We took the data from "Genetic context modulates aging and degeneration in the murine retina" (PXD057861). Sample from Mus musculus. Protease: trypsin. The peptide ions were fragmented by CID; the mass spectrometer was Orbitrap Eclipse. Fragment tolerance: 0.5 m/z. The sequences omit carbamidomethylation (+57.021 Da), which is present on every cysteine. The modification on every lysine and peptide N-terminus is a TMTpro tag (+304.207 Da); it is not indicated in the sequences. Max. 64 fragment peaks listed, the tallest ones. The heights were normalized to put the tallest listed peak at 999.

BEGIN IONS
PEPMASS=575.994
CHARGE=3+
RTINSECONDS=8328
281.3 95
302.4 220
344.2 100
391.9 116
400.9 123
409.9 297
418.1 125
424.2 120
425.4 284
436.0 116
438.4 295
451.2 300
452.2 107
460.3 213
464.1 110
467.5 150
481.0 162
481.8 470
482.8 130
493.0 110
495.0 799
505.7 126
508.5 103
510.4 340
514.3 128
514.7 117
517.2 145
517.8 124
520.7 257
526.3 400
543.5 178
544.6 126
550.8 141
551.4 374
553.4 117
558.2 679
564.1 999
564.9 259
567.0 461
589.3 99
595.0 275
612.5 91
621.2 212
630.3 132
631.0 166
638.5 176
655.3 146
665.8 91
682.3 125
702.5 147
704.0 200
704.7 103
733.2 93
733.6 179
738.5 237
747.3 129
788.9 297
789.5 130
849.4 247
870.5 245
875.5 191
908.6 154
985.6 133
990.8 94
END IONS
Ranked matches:
1. LGNTQGIISAFSTI, fairly high
Modified residues: only the fixed ones
Chemical formula: C71[13C]7H129N17[15N]2O24
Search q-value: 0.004
Protein match: ATP synthase peripheral stalk subunit OSCP, mitochondrial (Atp5po, Q9DB20)
Protein positions: 118-131
Organism: Mus musculus
Neutral mass: 1724.960 Da
Order taken from the database: L1-N3, T4-Q5, T13-I14
Annotation: b7^2+ 495.0 | b8^2+ 551.4 | b9^2+ 595.0 | y7 738.5 | b11^2+ 704.0 | b6 875.5 | y9 908.6 | b10^2+ 630.3 | b12^2+ 747.3 | b3 589.3